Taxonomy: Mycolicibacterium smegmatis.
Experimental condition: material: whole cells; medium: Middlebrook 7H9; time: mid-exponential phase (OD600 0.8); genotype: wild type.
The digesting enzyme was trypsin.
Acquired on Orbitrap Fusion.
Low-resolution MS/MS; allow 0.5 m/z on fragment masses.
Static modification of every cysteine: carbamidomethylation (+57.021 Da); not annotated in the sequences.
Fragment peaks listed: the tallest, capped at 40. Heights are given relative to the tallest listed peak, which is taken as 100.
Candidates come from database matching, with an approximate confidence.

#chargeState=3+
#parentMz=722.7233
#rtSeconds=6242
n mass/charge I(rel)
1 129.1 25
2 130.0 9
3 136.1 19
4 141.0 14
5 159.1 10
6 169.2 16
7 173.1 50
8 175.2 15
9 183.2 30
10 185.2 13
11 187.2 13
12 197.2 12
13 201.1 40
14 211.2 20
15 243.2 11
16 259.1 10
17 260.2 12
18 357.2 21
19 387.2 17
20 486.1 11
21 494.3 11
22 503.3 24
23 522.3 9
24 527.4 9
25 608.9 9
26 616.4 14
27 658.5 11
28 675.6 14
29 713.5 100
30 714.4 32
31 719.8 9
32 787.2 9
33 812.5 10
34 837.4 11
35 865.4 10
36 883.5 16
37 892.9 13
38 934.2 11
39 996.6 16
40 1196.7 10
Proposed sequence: SLFDDALAHTVLAVPIAQER (0.90)
Share of listed intensity explained: 57%; From protein: Arginine deiminase (arcA, I7GE59); Location: 245-264; Protein's organism: Mycolicibacterium smegmatis; Order taken from the database: S1-L2, F3-H9, T10-V11, A17-E19
Fragment assignments: a2 = 173.1, y1 = 175.2, b2-H2O = 183.2, b2 = 201.1, y6 2+ = 357.2, y4 = 503.3, b10-H2O 2+ = 527.4, y5 = 616.4, y12-H2O 2+ = 658.5, y6 = 713.5, y6 isotope = 714.4, y7 = 812.5, y8-H2O = 865.4, y8 = 883.5, y9 = 996.6, y11 = 1196.7